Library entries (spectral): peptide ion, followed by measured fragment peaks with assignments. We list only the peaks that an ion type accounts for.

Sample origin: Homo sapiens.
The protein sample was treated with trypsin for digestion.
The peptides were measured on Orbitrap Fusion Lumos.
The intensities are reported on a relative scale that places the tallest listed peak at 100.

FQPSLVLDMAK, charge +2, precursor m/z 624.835
120.080=100 [immonium F]
129.102=6 [y1-H2O]
130.086=2 [y1-NH3]
147.113=3 [y1]
157.097=6 [int. PS-CO]
167.081=2 [int. PS-H2O]
185.092=8 [int. PS]
213.160=1 [int. LV]
218.150=3 [y2]
248.139=2 [a2]
259.108=19 [b2-NH3]
276.134=31 [b2]
280.166=6 [int. PSL-H2O]
298.176=9 [int. PSL]
300.192=1 [int. SLV]
328.187=2 [int. VLD]
332.161=1 [y3-NH3]
349.190=7 [y3]
360.160=1 [int. LDM]
397.245=10 [int. PSLV]
441.270=1 [int. LVLD]
464.218=10 [y4]
487.273=14 [y9^2+]
510.327=4 [int. PSLVL]
542.298=3 [y10-H2O^2+]
577.302=17 [y5]
676.370=13 [y6]
858.479=2 [y8-H2O]
876.484=17 [y8]
955.524=4 [y9-H2O]
973.536=97 [y9]
Posterior probability: 0.99

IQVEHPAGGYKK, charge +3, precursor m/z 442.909
129.102=64 [y1-H2O]
130.086=20 [y1-NH3]
136.075=9 [immonium Y]
147.112=28 [y1]
225.123=11 [b2-NH3]
226.119=3 [int. PAG]
242.150=19 [b2]
275.207=9 [y2]
283.140=3 [int. PAGG]
348.167=5 [int. VEH-H2O]
357.178=4 [int. QVE]
360.705=10 [y7^2+]
366.176=21 [int. VEH]
429.234=16 [y8^2+]
446.202=12 [int. PAGGY]
493.755=6 [y9^2+]
534.770=3 [y10-NH3^2+]
543.291=18 [y10^2+]
552.314=16 [y5]
574.295=15 [int. PAGGYK]
598.316=16 [y11-H2O^2+]
598.808=38 [y11-NH3^2+]
607.319=12 [b5]
623.347=14 [y6]
720.401=100 [y7]
857.458=12 [y8]
986.497=10 [y9]
1068.542=5 [y10-NH3]
Posterior probability: 0.99